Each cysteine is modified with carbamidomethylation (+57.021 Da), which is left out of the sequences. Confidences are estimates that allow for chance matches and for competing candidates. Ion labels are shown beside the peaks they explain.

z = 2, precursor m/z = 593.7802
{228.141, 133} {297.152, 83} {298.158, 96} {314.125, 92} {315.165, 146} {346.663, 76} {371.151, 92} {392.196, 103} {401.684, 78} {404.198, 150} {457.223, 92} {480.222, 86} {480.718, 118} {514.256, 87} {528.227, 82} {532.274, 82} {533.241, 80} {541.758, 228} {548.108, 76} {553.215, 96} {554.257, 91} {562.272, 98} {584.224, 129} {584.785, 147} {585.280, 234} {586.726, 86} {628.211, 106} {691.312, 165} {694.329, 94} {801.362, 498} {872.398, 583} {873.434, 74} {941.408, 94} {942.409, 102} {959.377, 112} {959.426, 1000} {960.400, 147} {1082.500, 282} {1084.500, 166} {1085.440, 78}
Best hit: unknown
Observed mass: 1185.546 Da

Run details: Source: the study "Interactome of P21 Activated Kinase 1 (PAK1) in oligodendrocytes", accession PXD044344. The specimen is from Rattus norvegicus. The sample: material: primary oligodendrocyte culture cells; treatment: anti-PAK1 immunoprecipitation; time: 4 days in vitro; extract: PAK1 immunoprecipitate, in-gel trypsin digest. enzyme=trypsin. MS instrument: timsTOF Pro.